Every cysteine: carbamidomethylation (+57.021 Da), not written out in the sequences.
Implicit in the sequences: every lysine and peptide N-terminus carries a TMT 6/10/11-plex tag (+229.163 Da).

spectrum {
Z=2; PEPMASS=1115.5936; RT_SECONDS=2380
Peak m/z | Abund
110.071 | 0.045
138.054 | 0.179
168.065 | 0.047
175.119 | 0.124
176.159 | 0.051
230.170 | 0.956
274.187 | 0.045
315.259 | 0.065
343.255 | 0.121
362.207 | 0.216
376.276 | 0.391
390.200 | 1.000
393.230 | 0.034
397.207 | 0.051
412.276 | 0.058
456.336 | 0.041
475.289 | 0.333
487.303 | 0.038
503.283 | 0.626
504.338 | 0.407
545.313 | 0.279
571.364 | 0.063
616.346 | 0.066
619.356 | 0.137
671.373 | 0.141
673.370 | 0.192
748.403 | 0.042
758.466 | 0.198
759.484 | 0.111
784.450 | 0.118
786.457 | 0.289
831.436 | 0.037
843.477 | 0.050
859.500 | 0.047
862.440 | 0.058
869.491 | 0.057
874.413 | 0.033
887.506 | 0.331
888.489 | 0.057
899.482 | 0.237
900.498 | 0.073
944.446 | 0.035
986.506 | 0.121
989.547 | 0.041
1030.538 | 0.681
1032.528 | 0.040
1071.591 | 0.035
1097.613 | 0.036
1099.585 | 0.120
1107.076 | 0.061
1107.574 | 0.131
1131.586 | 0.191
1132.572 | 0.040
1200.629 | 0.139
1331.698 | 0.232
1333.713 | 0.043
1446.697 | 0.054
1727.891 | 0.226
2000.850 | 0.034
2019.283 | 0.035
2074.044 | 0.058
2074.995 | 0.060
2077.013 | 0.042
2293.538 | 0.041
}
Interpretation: CIPALDSLTPANEDQK (99%)
Molecular formula: C90[13C]8H162N22[15N]2O32S
Calculated mass: 2229.1717 Da
Mass error: +0.4 ppm
From protein: 60 kDa heat shock protein, mitochondrial (HSPD1, P10809)
Residues: 447-462
Species: Homo sapiens
Order not shown by the fragments: P3-A4, P10-A11
Ions assigned: 376.28 y1, 504.34 y2, 619.36 y3, 748.40 y4, 862.44 y5, 1030.54 y7, 1131.59 y8, 1331.70 y10, 1727.89 y14, 390.20 b1, 503.28 b2, 671.37 b4, 784.45 b5, 899.48 b6, 986.51 b7, 1099.59 b8, 1200.63 b9, 487.30 y2-NH3, 362.21 a1, 475.29 a2, 1107.08 parent-NH3++, 397.21 int(PALD), 230.17 cleaved tag, 1107.57 parent-NH3++ isotope

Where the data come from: Organism(s): Homo sapiens. Sample conditions: run type: fraction series; material: synovial tissue; mixed groups: rheumatoid arthritis pools and osteoarthritis pools; extract: high pH reversed-phase peptide fraction. The sample was digested using trypsin. MS instrument: Q Exactive | fragmentation: HCD.